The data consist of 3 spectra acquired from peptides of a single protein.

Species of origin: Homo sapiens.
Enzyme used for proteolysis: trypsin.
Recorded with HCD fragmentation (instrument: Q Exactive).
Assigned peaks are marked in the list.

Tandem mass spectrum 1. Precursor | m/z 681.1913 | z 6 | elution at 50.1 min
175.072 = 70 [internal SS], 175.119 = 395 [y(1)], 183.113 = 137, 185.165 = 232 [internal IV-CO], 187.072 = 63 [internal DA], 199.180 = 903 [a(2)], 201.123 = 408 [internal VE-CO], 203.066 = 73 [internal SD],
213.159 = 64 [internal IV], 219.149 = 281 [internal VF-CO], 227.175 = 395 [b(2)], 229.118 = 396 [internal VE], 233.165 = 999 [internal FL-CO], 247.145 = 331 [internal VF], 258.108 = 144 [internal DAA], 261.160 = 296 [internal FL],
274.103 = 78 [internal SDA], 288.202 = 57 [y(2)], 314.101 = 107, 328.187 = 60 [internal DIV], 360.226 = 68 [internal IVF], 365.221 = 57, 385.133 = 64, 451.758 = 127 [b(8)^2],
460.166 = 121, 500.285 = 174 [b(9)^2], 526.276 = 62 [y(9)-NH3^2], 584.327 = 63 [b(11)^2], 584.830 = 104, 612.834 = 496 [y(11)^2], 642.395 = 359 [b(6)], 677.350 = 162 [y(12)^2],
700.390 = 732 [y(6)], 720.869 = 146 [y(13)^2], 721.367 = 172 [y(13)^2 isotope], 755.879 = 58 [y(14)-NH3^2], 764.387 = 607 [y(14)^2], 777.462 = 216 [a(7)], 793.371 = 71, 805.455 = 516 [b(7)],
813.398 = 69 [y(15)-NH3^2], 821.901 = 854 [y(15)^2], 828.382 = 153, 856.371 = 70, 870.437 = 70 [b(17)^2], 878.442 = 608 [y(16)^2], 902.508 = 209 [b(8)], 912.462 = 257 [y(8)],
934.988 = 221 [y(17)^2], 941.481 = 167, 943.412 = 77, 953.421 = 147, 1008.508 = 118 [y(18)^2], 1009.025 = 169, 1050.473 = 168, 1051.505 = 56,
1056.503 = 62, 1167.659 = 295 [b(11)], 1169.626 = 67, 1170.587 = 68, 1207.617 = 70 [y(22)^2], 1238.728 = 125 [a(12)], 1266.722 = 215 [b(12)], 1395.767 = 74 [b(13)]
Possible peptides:
- LLASTRYPPPAVESDAADIVFLIDSSEGVRPDGFAHIR (secure, 99%)

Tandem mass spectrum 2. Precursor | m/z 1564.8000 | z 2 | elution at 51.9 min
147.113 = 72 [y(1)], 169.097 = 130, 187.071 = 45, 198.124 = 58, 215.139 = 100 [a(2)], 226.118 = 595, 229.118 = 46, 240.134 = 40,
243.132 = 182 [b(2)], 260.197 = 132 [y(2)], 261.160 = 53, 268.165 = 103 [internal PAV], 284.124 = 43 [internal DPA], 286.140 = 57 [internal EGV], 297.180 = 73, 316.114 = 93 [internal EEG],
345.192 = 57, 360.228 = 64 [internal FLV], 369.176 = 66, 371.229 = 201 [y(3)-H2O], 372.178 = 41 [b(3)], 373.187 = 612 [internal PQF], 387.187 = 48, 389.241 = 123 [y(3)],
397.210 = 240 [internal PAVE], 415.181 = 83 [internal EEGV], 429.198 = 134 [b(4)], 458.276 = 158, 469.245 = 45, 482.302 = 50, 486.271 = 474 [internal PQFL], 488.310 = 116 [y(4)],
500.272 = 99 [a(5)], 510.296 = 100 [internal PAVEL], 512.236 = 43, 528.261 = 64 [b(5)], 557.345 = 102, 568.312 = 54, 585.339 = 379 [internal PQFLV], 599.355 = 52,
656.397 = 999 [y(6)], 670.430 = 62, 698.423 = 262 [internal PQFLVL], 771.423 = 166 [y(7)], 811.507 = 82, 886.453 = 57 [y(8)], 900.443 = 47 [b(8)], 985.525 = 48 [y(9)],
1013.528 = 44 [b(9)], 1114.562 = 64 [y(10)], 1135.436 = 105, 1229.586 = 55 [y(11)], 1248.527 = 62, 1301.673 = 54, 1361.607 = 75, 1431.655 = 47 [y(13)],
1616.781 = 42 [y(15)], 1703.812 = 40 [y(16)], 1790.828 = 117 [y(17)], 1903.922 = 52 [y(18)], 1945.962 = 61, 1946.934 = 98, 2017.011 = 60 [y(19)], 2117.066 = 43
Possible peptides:
- IEEGVPQFLVLISSGKSDDEVDDPAVELK (secure, 99%)

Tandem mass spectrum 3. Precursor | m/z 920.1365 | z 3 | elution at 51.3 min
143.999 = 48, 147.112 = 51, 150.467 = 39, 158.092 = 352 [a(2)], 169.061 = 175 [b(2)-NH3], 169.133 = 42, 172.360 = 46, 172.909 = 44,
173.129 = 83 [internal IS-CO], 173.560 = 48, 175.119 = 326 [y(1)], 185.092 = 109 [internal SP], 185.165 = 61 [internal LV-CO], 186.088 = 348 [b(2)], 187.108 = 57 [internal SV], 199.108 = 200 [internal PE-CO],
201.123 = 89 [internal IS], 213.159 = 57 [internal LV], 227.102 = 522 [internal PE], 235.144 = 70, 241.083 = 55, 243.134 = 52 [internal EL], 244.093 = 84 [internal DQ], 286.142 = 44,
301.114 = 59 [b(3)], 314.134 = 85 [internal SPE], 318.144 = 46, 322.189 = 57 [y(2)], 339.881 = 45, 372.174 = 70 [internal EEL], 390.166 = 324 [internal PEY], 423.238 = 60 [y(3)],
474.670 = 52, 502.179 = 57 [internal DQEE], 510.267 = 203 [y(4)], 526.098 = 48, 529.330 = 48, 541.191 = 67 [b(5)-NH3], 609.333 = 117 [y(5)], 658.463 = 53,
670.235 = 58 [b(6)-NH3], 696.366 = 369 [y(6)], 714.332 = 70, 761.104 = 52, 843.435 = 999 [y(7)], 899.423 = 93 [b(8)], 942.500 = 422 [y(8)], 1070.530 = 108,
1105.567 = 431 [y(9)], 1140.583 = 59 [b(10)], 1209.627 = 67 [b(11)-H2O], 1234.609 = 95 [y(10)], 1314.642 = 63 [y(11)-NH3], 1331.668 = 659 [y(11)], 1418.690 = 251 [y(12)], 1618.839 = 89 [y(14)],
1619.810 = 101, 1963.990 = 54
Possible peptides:
- NADQEELVKISLSPEYVFSVSTFR (secure, 99%)

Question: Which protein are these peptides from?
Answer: Collagen alpha-3(VI) chain (COL6A3, P12111).